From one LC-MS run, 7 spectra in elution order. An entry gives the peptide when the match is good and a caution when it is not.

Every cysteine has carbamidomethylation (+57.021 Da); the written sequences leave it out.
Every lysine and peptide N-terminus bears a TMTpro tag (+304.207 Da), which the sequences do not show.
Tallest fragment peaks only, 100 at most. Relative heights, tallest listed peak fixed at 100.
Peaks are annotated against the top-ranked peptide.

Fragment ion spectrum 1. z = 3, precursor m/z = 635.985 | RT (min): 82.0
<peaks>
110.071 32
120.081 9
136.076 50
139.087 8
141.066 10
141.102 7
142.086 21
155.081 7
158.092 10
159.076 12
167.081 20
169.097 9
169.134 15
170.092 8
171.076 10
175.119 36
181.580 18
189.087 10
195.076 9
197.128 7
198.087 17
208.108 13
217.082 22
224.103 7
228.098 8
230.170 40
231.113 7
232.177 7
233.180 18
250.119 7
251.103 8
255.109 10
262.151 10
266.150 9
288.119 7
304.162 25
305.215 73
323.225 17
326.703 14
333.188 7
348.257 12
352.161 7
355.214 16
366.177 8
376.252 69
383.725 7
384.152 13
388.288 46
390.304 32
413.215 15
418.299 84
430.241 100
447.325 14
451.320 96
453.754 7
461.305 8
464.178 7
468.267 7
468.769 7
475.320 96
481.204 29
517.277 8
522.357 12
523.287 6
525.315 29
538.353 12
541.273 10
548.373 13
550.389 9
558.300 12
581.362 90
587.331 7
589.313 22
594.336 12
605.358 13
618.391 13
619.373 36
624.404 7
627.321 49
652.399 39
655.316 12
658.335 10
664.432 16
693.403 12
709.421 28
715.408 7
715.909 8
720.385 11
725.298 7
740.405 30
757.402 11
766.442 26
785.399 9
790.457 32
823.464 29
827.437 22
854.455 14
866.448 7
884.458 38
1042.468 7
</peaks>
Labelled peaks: 175.119 -> y(1) +R; 262.151 -> y(2) +S; 333.188 -> y(3) +A; 430.241 -> y(4) +P; 558.300 -> y(5) +Q; 725.298 -> y(6) +S(+79.97); 418.299 -> b(1) +I; 581.362 -> b(2) +Y; 652.399 -> b(3) +A; 709.421 -> b(4) +G; 766.442 -> b(5) +G; 823.464 -> b(6) +G; 158.092 -> y(1)-NH3; 413.215 -> y(4)-NH3; 541.273 -> y(5)-NH3; 627.321 -> y(6)-H3PO4; 740.405 -> y(7)-H3PO4; 827.437 -> y(8)-H3PO4; 884.458 -> y(9)-H3PO4; 390.304 -> a(1); 624.404 -> a(3); 136.076 -> Imm-Y; 305.215 -> cleaved tag
ID: IYAGGGTGSLS(+79.97)QPASR
Confidence: 99%
Modified residues: phosphorylation on S11
Molecular formula: C72[13C]7H130N21[15N]2O29P
Share of listed intensity explained: 39%
Precursor neutral mass: 1904.933 Da

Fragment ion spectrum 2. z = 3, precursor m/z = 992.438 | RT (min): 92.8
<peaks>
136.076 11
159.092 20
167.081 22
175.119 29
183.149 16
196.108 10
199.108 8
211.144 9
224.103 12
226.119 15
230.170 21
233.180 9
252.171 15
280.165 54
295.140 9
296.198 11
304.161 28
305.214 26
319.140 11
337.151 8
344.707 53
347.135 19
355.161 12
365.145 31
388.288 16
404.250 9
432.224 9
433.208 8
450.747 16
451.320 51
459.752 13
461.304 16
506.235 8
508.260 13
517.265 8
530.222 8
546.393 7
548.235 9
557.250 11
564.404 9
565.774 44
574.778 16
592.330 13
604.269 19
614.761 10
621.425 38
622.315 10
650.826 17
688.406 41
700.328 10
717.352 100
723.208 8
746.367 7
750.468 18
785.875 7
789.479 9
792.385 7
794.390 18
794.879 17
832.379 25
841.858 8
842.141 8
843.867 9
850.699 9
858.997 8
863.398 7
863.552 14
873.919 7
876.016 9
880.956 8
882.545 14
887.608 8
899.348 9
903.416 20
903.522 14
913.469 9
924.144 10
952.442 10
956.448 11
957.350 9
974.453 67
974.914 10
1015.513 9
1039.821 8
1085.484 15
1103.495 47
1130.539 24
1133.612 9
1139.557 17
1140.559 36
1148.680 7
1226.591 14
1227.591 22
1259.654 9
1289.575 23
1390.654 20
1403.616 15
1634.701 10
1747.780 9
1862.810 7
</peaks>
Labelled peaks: 175.119 -> y(1) +R; 304.161 -> y(2) +E; 433.208 -> y(3) +E; 604.269 -> y(5) +GN; 717.352 -> y(6) +L; 832.379 -> y(7) +D; 903.416 -> y(8) +A; 974.453 -> y(9) +A; 1103.495 -> y(10) +E; 1289.575 -> y(11) +W; 1403.616 -> y(12) +N; 1634.701 -> y(15) +GSS; 1747.780 -> y(16) +L; 1862.810 -> y(17) +D; 557.250 -> b(7)++; 614.761 -> b(8)++ +D; 843.867 -> b(13)++; 530.222 -> y(4)-NH3; 700.328 -> y(6)-NH3; 956.448 -> y(9)-H2O; 1085.484 -> y(10)-H2O; 688.406 -> b(4)-H3PO4; 344.707 -> b(4)-H3PO4++; 450.747 -> b(6)-H3PO4++; 1015.513 -> b(7)-H3PO4; 508.260 -> b(7)-H3PO4++; 1130.539 -> b(8)-H3PO4; 565.774 -> b(8)-H3PO4++; 622.315 -> b(9)-H3PO4++; 650.826 -> b(10)-H3PO4++; 794.879 -> b(13)-H3PO4++; 952.442 -> b(15)-H3PO4++; 159.092 -> Imm-W; 305.214 -> cleaved tag
ID: RSAS(+79.97)PDDDLGSSNWEAADLGNEER
Confidence: 95%
Modified residues: phosphorylation on S4
Molecular formula: C112[13C]7H185N34[15N]2O51P
Share of listed intensity explained: 46%
Precursor neutral mass: 2974.292 Da

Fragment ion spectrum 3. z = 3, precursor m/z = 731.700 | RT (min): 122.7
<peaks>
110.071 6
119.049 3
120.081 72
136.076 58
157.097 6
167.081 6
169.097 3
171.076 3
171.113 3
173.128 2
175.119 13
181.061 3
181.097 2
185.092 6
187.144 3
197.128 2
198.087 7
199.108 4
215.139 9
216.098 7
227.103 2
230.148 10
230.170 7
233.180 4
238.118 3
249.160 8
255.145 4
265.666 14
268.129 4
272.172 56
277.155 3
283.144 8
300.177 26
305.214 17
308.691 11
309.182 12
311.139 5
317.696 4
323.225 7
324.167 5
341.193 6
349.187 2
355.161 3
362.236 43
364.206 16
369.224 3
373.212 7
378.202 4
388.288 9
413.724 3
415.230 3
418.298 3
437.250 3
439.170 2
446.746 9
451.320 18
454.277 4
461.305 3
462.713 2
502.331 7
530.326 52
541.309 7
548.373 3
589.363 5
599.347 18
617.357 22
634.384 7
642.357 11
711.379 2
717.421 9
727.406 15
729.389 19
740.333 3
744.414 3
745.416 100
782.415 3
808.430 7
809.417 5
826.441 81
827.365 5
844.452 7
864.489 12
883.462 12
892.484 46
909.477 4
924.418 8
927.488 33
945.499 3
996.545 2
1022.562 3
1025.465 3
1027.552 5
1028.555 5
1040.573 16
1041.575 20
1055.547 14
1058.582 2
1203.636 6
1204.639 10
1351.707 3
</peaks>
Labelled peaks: 175.119 -> y(1) +R; 272.172 -> y(2) +P; 439.170 -> y(3) +S(+79.97); 740.333 -> y(6) +TSL; 827.365 -> y(7) +S; 924.418 -> y(8) +P; 462.713 -> y(8)++; 1025.465 -> y(9) +T; 362.236 -> b(1) +G; 530.326 -> b(3) +PA; 617.357 -> b(4) +S; 745.416 -> b(5) +Q; 892.484 -> b(6) +F; 1055.547 -> b(7) +Y; 255.145 -> y(2)-NH3; 341.193 -> y(3)-H3PO4; 454.277 -> y(4)-H3PO4; 541.309 -> y(5)-H3PO4; 311.139 -> y(5)-H2O++; 642.357 -> y(6)-H3PO4; 729.389 -> y(7)-H3PO4; 826.441 -> y(8)-H3PO4; 413.724 -> y(8)-H3PO4++; 927.488 -> y(9)-H3PO4; 1040.573 -> y(10)-H3PO4; 1203.636 -> y(11)-H3PO4; 599.347 -> b(4)-H2O; 727.406 -> b(5)-H2O; 502.331 -> a(3); 589.363 -> a(4); 717.421 -> a(5); 864.489 -> a(6); 1027.552 -> a(7); 157.097 -> int(PS-CO); 167.081 -> int(PS-H2O); 169.097 -> int(PA); 171.113 -> int(TP-CO); 181.097 -> int(TP-H2O); 185.092 -> int(PS); 187.144 -> int(IT-CO); 197.128 -> int(IT-H2O); 198.087 -> int(SQ-H2O); 199.108 -> int(TP); 215.139 -> int(IT); 216.098 -> int(SQ); 249.160 -> int(YI-CO); 277.155 -> int(YI); 378.202 -> int(YIT); 120.081 -> Imm-F; 136.076 -> Imm-Y; 305.214 -> cleaved tag; 1028.555 -> a(7) isotope; 1041.575 -> y(10)-H3PO4 isotope
ID: GPASQFYITPSTSLS(+79.97)PR
Confidence: 99%
Modified residues: phosphorylation on S15
Molecular formula: C89[13C]7H151N22[15N]2O32P
Share of listed intensity explained: 76%
Precursor neutral mass: 2192.078 Da

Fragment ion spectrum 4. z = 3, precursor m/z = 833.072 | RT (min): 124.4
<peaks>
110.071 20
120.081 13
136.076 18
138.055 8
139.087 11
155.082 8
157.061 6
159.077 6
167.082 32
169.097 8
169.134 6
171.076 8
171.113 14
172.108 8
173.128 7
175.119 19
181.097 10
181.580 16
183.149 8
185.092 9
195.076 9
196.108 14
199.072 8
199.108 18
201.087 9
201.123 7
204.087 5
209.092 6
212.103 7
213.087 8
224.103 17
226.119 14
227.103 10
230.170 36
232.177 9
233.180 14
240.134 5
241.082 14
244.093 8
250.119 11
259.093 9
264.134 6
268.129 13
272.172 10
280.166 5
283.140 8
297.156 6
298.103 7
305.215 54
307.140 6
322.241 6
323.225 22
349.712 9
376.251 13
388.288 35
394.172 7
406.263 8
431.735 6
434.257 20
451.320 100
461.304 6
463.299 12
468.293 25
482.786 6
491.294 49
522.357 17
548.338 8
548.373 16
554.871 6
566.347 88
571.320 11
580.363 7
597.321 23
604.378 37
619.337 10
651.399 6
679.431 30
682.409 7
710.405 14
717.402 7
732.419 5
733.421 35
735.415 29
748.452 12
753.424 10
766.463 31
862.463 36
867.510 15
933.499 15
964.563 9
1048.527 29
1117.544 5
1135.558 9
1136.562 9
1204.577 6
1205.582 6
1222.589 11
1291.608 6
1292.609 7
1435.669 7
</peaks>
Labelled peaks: 451.320 -> y(1) +K; 566.347 -> y(2) +D; 679.431 -> y(3) +I; 766.463 -> y(4) +S; 867.510 -> y(5) +T; 434.257 -> y(5)++; 964.563 -> y(6) +P; 482.786 -> y(6)++; 491.294 -> b(1) +W; 604.378 -> b(2) +L; 733.421 -> b(3) +E; 862.463 -> b(4) +E; 933.499 -> b(5) +A; 1048.527 -> b(6) +D; 1135.558 -> b(7) +S; 1222.589 -> b(8) +S; 548.338 -> y(2)-H2O; 748.452 -> y(4)-H2O; 1117.544 -> b(7)-H2O; 1204.577 -> b(8)-H2O; 1291.608 -> b(9)-H2O; 1435.669 -> b(11)-H3PO4; 463.299 -> a(1); 305.215 -> cleaved tag; 1136.562 -> b(7) isotope; 1205.582 -> b(8)-H2O isotope; 1292.609 -> b(9)-H2O isotope
ID: WLEEADSSSGS(+79.97)PTSIDK
Confidence: 75%
Could also be: WLEEADSSS(+79.97)GSPTSIDK, probability 15%; WLEEADSS(+79.97)SGSPTSIDK, probability 5%
The peaks do not settle the modification site.
Precursor neutral mass: 2496.194 Da

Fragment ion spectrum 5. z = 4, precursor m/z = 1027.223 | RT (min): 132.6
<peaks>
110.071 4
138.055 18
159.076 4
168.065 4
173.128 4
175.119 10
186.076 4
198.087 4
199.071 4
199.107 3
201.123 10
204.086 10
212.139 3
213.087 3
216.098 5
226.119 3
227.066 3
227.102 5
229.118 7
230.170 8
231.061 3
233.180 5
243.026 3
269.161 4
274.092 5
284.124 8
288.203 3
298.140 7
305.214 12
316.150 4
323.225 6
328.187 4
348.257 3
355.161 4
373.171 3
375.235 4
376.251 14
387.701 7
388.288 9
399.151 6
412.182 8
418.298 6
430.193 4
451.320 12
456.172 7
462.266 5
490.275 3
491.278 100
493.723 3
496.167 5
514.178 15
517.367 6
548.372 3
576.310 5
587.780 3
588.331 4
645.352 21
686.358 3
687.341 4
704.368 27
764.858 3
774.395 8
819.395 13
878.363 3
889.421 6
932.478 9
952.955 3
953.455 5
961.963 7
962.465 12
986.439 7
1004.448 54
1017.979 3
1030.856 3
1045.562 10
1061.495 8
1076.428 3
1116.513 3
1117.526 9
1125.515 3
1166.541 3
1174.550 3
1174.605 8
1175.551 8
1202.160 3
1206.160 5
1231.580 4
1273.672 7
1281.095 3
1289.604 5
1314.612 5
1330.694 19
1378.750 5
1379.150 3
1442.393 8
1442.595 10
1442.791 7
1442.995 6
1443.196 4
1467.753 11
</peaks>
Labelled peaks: 175.119 -> y(1) +R; 288.203 -> y(2) +I; 375.235 -> y(3) +S; 462.266 -> y(4) +S; 576.310 -> y(5) +N; 704.368 -> y(6) +Q; 819.395 -> y(7) +D; 932.478 -> y(8) +L; 1045.562 -> y(9) +L; 1174.605 -> y(10) +E; 1273.672 -> y(11) +V; 1330.694 -> y(12) +G; 1467.753 -> y(13) +H; 961.963 -> y(17)++; 376.251 -> b(1) +A; 491.278 -> b(2) +D; 588.331 -> b(3) +P; 645.352 -> b(4) +G; 774.395 -> b(5) +E; 889.421 -> b(6) +D; 1004.448 -> b(7) +D; 1117.526 -> b(8) +L; 1174.550 -> b(9) +G; 1231.580 -> b(10) +G; 686.358 -> y(6)-H2O; 687.341 -> y(6)-NH3; 952.955 -> y(17)-H2O++; 953.455 -> y(17)-NH3++; 1017.979 -> y(18)-NH3++; 1125.515 -> y(20)-H3PO4++; 986.439 -> b(7)-H2O; 1314.612 -> b(11)-H2O; 348.257 -> a(1); 159.076 -> int(GT); 173.128 -> int(TV-CO); 198.087 -> int(GGT-H2O); 199.107 -> int(EP-CO); 201.123 -> int(TV); 213.087 -> int(DP); 216.098 -> int(GGT); 227.102 -> int(EP); 229.118 -> int(DL); 231.061 -> int(DD); 284.124 -> int(PGE); 298.140 -> int(TVD-H2O); 316.150 -> int(TVD); 328.187 -> int(VDI); 373.171 -> int(GTVD); 399.151 -> int(DPGE); 456.172 -> int(PEND); 514.178 -> int(PGEDD); 110.071 -> Imm-H; 305.214 -> cleaved tag; 962.465 -> y(17)++ isotope
ID: ADPGEDDLGGTVDIVES(+79.97)EPENDHGVELLDQNSSIR
Confidence: 50%
Could also be: ADPGEDDLGGT(+79.97)VDIVESEPENDHGVELLDQNSSIR, probability 45%
The peaks do not settle the modification site.
Precursor neutral mass: 4104.863 Da

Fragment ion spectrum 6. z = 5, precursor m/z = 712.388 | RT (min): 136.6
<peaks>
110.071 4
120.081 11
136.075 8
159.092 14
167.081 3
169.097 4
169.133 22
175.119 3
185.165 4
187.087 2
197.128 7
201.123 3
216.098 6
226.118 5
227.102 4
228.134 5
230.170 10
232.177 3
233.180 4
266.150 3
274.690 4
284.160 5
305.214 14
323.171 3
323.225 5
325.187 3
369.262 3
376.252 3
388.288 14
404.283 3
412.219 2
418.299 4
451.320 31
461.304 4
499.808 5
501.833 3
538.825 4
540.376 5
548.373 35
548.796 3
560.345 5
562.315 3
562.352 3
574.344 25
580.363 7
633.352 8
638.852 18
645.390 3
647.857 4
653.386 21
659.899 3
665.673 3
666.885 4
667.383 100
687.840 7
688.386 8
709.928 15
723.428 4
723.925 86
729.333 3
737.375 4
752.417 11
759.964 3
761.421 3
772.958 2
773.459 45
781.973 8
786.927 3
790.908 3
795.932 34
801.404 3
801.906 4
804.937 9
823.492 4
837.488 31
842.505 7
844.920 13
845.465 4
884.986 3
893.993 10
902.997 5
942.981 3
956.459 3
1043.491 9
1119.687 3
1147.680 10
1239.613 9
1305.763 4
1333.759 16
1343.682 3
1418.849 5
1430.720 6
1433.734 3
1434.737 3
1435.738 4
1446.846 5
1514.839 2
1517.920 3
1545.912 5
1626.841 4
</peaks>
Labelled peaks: 451.320 -> y(1) +K; 548.373 -> y(2) +P; 274.690 -> y(2)++; 548.796 -> y(7)++; 687.840 -> y(9)++ +YD; 737.375 -> y(10)++ +V; 801.404 -> y(12)++ +GA; 844.920 -> y(13)++ +S; 942.981 -> y(15)++ +PV; 418.299 -> b(1) +L; 538.825 -> b(6)++; 1147.680 -> b(7) +A; 574.344 -> b(7)++; 1333.759 -> b(8) +W; 667.383 -> b(8)++; 1446.846 -> b(9) +I; 723.925 -> b(9)++; 1545.912 -> b(10) +V; 773.459 -> b(10)++; 837.488 -> b(11)++ +Q; 842.505 -> y(6)-H3PO4; 499.808 -> y(7)-H3PO4++; 638.852 -> y(9)-H3PO4++; 688.386 -> y(10)-H3PO4++; 752.417 -> y(12)-H3PO4++; 795.932 -> y(13)-H3PO4++; 845.465 -> y(14)-H3PO4++; 893.993 -> y(15)-H3PO4++; 1119.687 -> a(7); 1305.763 -> a(8); 1418.849 -> a(9); 1517.920 -> a(10); 169.133 -> int(PV-CO); 197.128 -> int(PV); 216.098 -> int(SGA); 226.118 -> int(QP); 227.102 -> int(PE); 228.134 -> int(VQ); 266.150 -> int(PVS-H2O); 284.160 -> int(PVS); 325.187 -> int(VQP); 412.219 -> int(QPVS); 136.075 -> Imm-Y; 159.092 -> Imm-W; 305.214 -> cleaved tag; 801.906 -> y(12)++ isotope
ID: LIRPEYAWIVQPVSGAVYDRPGAS(+79.97)PK
Confidence: 99%
Modified residues: phosphorylation on S24
Molecular formula: C149[13C]14H256N37[15N]4O45P
Share of listed intensity explained: 71%
Precursor neutral mass: 3556.904 Da

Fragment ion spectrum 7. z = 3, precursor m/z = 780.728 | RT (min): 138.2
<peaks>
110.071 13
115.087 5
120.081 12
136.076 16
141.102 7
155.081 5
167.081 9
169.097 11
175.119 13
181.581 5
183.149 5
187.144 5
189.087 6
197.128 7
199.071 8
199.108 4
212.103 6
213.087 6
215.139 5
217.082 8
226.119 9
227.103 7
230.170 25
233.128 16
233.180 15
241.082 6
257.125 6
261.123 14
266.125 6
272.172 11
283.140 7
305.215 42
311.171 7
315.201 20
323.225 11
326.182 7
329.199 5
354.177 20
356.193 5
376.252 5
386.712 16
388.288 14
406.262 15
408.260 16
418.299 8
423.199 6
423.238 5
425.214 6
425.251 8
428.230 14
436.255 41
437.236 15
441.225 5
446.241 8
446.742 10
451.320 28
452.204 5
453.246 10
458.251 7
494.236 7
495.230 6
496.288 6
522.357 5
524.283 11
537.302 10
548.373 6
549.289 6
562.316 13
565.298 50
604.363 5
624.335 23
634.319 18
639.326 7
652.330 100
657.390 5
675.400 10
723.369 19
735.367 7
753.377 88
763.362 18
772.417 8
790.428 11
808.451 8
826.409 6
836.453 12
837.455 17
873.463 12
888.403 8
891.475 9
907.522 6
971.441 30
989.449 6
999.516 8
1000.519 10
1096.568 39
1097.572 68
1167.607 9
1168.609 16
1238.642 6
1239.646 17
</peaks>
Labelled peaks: 175.119 -> y(1) +R; 272.172 -> y(2) +P; 458.251 -> y(3) +W; 652.330 -> y(5) +GH; 723.369 -> y(6) +A; 836.453 -> y(7) +L; 999.516 -> y(8) +Y; 1096.568 -> y(9) +P; 1167.607 -> y(10) +A; 1238.642 -> y(11) +A; 406.262 -> b(1) +T; 888.403 -> b(5); 989.449 -> b(6) +T; 441.225 -> y(3)-NH3; 562.316 -> b(3)-H3PO4; 675.400 -> b(4)-H3PO4; 790.428 -> b(5)-H3PO4; 891.475 -> b(6)-H3PO4; 971.441 -> b(6)-H2O; 266.125 -> int(AGH); 452.204 -> int(AGHW); 639.326 -> int(PYLAGH); 110.071 -> Imm-H; 136.076 -> Imm-Y; 305.215 -> cleaved tag
ID: TS(+79.97)SLDTLAAPYLAGHWPR
Confidence: 55%
Could also be: TSS(+79.97)LDTLAAPYLAGHWPR, probability 40%
The peaks do not settle the modification site.
Precursor neutral mass: 2339.162 Da

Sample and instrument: The sample material stems from Homo sapiens. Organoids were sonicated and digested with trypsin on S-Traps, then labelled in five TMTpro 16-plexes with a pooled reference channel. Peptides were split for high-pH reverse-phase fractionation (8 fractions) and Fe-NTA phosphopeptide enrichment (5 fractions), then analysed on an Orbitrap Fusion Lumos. Sample conditions: material: cortical organoids. Peptides were generated by digestion with trypsin. The instrument was Orbitrap Fusion Lumos, and the fragmentation method was HCD.